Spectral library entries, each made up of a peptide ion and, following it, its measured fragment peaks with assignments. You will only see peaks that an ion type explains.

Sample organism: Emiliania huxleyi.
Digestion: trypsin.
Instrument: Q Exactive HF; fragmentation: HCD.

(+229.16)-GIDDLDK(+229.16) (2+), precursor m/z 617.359
230.170 | 100 <tag ion>
259.197 | 7 <a1>
287.192 | 27 <b1>
359.250 | 3 <y1-NH3>
372.281 | 16 <a2>
376.276 | 80 <y1>
400.276 | 12 <b2>
491.303 | 7 <y2>
515.303 | 40 <b3>
604.387 | 22 <y3>
608.353 | 1 <p-H2O++>
630.330 | 44 <b4>
719.414 | 11 <y4>
743.415 | 4 <b5>
834.441 | 3 <y5>
858.441 | 18 <b6>
947.525 | 1 <y6>
Conf.: near certain, 99%

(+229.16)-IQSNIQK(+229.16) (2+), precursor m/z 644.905
230.170 | 100 <tag ion>
315.260 | 11 <a1>
343.255 | 13 <b1>
376.276 | 17 <y1>
471.313 | 6 <b2>
487.308 | 3 <y2-NH3>
504.334 | 6 <y2>
530.352 | 2 <a3>
558.345 | 2 <b3>
617.420 | 2 <y3>
672.388 | 5 <b4>
785.472 | 2 <b5>
818.492 | 2 <y5>
913.532 | 2 <b6>
946.551 | 3 <y6>
Conf.: very likely, 95%